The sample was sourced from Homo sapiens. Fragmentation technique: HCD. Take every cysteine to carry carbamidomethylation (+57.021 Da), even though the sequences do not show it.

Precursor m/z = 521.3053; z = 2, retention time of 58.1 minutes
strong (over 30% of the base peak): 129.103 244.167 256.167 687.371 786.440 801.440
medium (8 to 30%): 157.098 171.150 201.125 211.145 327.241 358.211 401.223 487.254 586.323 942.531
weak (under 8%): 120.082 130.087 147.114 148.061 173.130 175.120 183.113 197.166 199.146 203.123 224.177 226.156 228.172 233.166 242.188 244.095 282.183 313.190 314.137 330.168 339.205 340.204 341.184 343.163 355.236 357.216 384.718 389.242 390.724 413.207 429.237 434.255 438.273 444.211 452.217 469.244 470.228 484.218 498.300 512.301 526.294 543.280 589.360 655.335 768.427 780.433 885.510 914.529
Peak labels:
- 147.11: y_1
- 244.17: y_2
- 358.21: y_3
- 487.25: y_4
- 586.32: y_5
- 687.37: y_6
- 786.44: y_7
- 885.51: y_8
- 942.53: y_9
- 157.10: b_2
- 256.17: b_3
- 355.24: b_4
- 130.09: y_1-NH3
- 226.16: y_2-H2O
- 341.18: y_3-NH3
- 469.24: y_4-H2O
- 470.23: y_4-NH3
- 768.43: y_7-H2O
- 384.72: y_7-H2O²⁺
- 434.26: y_8-H2O²⁺
- 438.27: b_5-H2O
- 780.43: b_8-H2O
- 129.10: a_2
- 228.17: a_3
- 327.24: a_4
- 512.30: precursor-H2O²⁺
- 171.15: int(VV-CO)
- 173.13: int(VT-CO)
- 183.11: int(VT-H2O)
- 199.15: int(VV)
- 201.13: int(VT)
- 244.10: int(EN)
- 330.17: int(TVE)
- 343.16: int(VEN)
- 357.22: int(GVVT)
- 429.24: int(VTVE)
- 444.21: int(TVEN)
Best match: VGVVTVENPK (almost certain)
Modified residues: none; Molecular formula: C46H80N12O15; Monoisotopic mass: 1040.5866 Da; Mass error: +9.1 ppm; Explained intensity: 78%; Bond coverage: 9 of 9; Organism: Homo sapiens; Precursor neutral mass: 1040.596 Da